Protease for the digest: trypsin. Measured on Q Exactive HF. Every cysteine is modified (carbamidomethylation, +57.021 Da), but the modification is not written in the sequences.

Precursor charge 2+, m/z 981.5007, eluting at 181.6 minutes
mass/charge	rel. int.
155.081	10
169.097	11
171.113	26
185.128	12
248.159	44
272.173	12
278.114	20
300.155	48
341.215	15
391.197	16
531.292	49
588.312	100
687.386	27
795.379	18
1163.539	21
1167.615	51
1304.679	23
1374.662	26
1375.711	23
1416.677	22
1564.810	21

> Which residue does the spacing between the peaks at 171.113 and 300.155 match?
Observed 129.042, residue mass 129.043, matched to glutamate (E).

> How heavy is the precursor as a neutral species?
Take the m/z, subtract 1.00728, multiply what remains by 2, and you get 1960.987 Da.

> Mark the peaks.
- y2 +TK, 248.159
- y4 +PW, 531.292
- y5 +G, 588.312
- y6 +V, 687.386
- y10, 1167.615
- y11 +H, 1304.679
- y12 +A, 1375.711
- b2 +GL, 171.113
- b3 +E, 300.155
- b8, 795.379
- internal GP, 155.081

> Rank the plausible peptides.
GLEVGMAHGYFIVGPWTK (firm, 99%)

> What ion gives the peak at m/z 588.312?
The ion observed at m/z 588.312 is y5. It represents the last 5 residues (GPWTK), charge 1+.